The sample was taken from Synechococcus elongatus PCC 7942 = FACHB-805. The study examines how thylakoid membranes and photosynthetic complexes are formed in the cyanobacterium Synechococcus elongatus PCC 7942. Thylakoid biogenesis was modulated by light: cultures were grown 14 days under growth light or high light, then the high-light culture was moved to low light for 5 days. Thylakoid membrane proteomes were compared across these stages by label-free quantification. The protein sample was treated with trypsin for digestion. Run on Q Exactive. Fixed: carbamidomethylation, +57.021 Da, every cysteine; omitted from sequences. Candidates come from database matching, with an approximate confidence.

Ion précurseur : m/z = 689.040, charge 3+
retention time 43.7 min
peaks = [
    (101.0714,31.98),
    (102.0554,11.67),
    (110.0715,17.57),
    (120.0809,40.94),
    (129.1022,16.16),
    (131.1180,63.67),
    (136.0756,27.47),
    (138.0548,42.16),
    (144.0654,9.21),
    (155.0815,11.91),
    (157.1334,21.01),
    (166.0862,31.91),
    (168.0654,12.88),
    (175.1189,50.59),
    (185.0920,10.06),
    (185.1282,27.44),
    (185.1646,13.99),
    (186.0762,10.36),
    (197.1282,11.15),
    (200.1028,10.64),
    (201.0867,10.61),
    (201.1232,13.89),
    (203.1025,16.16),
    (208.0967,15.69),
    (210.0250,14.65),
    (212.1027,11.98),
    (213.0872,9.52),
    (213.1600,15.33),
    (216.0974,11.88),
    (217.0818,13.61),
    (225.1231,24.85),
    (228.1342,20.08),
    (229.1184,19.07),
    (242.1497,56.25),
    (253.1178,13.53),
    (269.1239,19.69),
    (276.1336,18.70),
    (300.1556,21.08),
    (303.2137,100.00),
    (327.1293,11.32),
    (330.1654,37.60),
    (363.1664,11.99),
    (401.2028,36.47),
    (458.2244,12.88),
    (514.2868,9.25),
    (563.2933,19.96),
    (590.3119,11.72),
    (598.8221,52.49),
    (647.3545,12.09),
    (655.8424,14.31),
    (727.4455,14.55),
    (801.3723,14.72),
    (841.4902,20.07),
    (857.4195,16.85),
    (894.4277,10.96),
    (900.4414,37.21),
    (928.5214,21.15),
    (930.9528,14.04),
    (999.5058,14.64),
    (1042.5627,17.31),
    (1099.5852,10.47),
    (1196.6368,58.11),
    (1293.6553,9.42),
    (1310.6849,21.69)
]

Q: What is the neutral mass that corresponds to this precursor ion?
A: 2064.098 Da, which is the difference m/z − 1.00728 multiplied by 3.

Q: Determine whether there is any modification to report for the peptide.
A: The answer is no.

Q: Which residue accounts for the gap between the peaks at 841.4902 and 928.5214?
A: Between the peaks lies a gap of 87.0312, matching serine (S), for which the residue mass is 87.0320.

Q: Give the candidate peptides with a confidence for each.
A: IQTDIAINPGNSGGPVLDKR (0.99)

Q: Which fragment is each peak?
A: Q immonium = 101.0714, y1 = 175.1189, int(GGP) = 212.1027, b2-NH3 = 225.1231, b2 = 242.1497, int(NPG) = 269.1239, int(DIA) = 300.1556, y2 = 303.2137, int(TDI) = 330.1654, int(TDIA) = 401.2028, b4 = 458.2244, y12-NH3^2+ = 590.3119, y12^2+ = 598.8221, y13^2+ = 655.8424, y6 = 727.4455, y8 = 841.4902, y9 = 928.5214, y10 = 1042.5627, y11 = 1099.5852, y12 = 1196.6368, y13-NH3 = 1293.6553, y13 = 1310.6849

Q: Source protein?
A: Protease (Synpcc7942_0481, Q31R06), residues 173 to 192; number of other genes with the same peptide: 1.

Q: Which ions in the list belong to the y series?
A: y1, y2, y6, y8, y9, y10, y11, y12 and y13.

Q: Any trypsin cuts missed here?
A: Yes, 1; the enzyme did not cut after K19.

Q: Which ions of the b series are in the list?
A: b2 and b4.